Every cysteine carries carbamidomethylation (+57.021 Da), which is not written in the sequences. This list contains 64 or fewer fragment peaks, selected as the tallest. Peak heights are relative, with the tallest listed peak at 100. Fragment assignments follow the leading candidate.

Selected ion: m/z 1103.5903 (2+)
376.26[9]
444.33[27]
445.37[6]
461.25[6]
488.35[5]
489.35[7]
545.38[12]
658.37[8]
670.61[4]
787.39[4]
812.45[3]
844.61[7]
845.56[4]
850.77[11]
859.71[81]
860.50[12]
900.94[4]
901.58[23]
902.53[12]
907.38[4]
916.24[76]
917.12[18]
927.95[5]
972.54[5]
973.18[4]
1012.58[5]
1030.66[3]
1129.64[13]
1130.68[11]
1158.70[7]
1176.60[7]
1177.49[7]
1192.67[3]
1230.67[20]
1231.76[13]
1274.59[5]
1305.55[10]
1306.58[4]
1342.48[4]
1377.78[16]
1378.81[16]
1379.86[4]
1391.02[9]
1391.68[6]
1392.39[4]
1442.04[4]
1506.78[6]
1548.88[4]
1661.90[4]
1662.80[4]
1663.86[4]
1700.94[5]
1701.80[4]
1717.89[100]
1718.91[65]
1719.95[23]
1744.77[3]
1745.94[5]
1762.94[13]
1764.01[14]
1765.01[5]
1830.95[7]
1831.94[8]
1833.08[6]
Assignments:
| m/z | ion |
|---|---|
| 444.33 | y4 |
| 545.38 | y5 +T |
| 658.37 | y6 +L |
| 787.39 | y7 +E |
| 844.61 | y8 +G |
| 901.58 | y9 +G |
| 1030.66 | y10 +E |
| 1129.64 | y11 +V |
| 1230.67 | y12 +T |
| 1377.78 | y13 +F |
| 1506.78 | y14 +E |
| 1717.89 | y16 +PN |
| 859.71 | y16^2 |
| 1830.95 | y17 +L |
| 916.24 | y17^2 |
| 972.54 | y18^2 +I |
| 376.26 | b3 +YVI |
| 489.35 | b4 +L |
| 1176.60 | b10 |
| 1305.55 | b11 +E |
| 1548.88 | b14 +GGE |
| 1661.90 | b15 +L |
| 1762.94 | b16 +T |
| 1012.58 | y10-H2O |
| 1700.94 | y16-NH3 |
| 812.45 | b7-NH3 |
| 1158.70 | b10-H2O |
| 1745.94 | b16-NH3 |
| 461.25 | a4 |
| 1391.68 | a13 |
| 445.37 | y4+i |
| 845.56 | y8+i |
| 902.53 | y9+i |
| 1130.68 | y11+i |
| 1231.76 | y12+i |
| 1306.58 | b11+i |
| 1378.81 | y13+i |
| 1662.80 | b15+i |
| 1701.80 | y16-NH3+i |
| 1718.91 | y16+i |
| 1764.01 | b16+i |
ID: YVILPNEFTVEGGELTPSLK - almost certain
PTMs: none
Calculated monoisotopic mass: 2205.1569 Da
Precursor error: +4.1 ppm
Intensity explained: 81%
Backbone bonds with an ion: 14 of 19
Observed mass: 2205.166 Da
Stretches of unproven order: Y1-V2, P5-N6, P17-K20

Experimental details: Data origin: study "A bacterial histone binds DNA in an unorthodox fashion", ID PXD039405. Conditions of this sample: organism: Bdellovibrio bacteriovorus; material: cells; extract: sucrose gradient top fraction (soluble cytosolic proteins); method: LTQ Orbitrap Velos, CID, 120 min stepped gradient. Digestion: trypsin. Spectra were acquired by CID fragmentation. Low-resolution MS/MS; allow 0.5 m/z on fragment masses.